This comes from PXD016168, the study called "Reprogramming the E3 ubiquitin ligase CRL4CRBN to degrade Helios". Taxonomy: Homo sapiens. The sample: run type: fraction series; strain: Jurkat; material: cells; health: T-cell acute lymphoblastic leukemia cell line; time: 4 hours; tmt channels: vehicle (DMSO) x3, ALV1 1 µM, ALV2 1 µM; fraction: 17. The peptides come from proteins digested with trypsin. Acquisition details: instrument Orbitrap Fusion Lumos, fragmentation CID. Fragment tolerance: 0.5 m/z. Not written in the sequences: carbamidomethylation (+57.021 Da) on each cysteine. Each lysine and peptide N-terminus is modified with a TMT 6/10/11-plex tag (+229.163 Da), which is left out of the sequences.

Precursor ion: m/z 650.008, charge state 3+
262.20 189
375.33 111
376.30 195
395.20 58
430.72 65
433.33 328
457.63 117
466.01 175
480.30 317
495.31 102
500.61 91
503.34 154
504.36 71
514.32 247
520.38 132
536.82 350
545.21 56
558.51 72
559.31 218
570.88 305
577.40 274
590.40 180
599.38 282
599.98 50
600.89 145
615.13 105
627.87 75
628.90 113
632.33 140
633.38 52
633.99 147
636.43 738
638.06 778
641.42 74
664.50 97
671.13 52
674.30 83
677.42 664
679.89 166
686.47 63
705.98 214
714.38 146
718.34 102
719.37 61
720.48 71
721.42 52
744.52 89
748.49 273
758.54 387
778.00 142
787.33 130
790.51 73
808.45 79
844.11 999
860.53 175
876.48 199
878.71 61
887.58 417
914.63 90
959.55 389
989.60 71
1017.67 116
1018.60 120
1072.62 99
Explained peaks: 262.20 y2 +SR; 375.33 y3 +L; 503.34 y4 +Q; 590.40 y5 +S; 677.42 y6 +S; 748.49 y7 +A; 876.48 y8 +Q; 989.60 y9 +L; 495.31 y9++; 860.53 b6; 959.55 b7 +V; 480.30 b7++; 1072.62 b8 +L; 536.82 b8++; 600.89 b9++ +Q; 636.43 b10++ +A; 679.89 b11++ +S; 787.33 b13++ +SQ; 844.11 b14++ +L; 887.58 b15++ +S; 599.98 y12-H2O++; 671.13 b11-H2O++; 878.71 b15-H2O++; 714.38 b4-H2O or b12-H2O++
Peptide: DWSNGAVLQASSQLSR - high, 99%
Elemental formula: C80[13C]4H135N24[15N]O28
Monoisotopic mass: 1947.0013 Da
Explained intensity: 51%
Bonds covered: 10 of 15
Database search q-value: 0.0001
Protein: Transcriptional repressor p66-alpha (GATAD2A, Q86YP4)
Residues: 517-532
Precursor neutral mass: 1947.002 Da
Stretches of unproven order: D1-A6